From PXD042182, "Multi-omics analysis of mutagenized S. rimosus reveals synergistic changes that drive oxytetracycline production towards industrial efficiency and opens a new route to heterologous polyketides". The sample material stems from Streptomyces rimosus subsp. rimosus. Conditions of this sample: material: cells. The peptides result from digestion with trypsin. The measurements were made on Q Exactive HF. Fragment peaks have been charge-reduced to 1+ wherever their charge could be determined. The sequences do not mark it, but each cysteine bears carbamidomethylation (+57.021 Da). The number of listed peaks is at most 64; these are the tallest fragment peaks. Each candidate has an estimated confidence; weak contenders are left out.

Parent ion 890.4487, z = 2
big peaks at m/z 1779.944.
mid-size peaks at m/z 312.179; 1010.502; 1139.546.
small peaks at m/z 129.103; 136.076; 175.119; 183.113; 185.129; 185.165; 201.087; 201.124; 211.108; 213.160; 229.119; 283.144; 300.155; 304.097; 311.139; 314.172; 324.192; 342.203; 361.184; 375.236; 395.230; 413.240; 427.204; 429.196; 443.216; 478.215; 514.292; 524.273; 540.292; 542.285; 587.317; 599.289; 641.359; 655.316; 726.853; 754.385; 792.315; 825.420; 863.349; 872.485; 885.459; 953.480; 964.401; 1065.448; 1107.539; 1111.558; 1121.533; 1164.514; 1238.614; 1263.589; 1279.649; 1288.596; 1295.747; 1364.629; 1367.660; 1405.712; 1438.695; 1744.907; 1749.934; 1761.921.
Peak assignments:
m/z 175.119: y1 +R
m/z 312.179: y2 +H
m/z 427.204: y3 +D
m/z 540.292: y4 +L
m/z 655.316: y5 +D
m/z 754.385: y6 +V
m/z 825.420: y7 +A
m/z 953.480: y8 +Q
m/z 1010.502: y9 +G
m/z 1139.546: y10 +E
m/z 1238.614: y11 +V
m/z 1367.660: y12 +E
m/z 1438.695: y13 +A
m/z 229.119: b2 +EV
m/z 342.203: b3 +L
m/z 413.240: b4 +A
m/z 542.285: b5 +E
m/z 1121.533: y10-18
m/z 211.108: b2-18
m/z 324.192: b3-18
m/z 395.230: b4-18
m/z 524.273: b5-18
m/z 201.124: a2
m/z 185.129: internal-LA
m/z 185.165: internal-VL-28
m/z 201.087: internal-AE
m/z 213.160: internal-VL
m/z 300.155: internal-AEV
m/z 314.172: internal-LAE
m/z 429.196: internal-AEVE
m/z 443.216: internal-VDLD
Peptide: EVLAEVEGQAVDLDHR
Posterior probability: 99%
Other contenders: none close
Modifications: none
Elemental formula: C75H122N22O28
Calculated monoisotopic mass: 1778.8799 Da
Mass error: +1.7 ppm
Intensity explained: 48%
Backbone bonds with an ion: 14 of 15
Species: Streptomyces rimosus
Residues the ladder does not order: E1-V2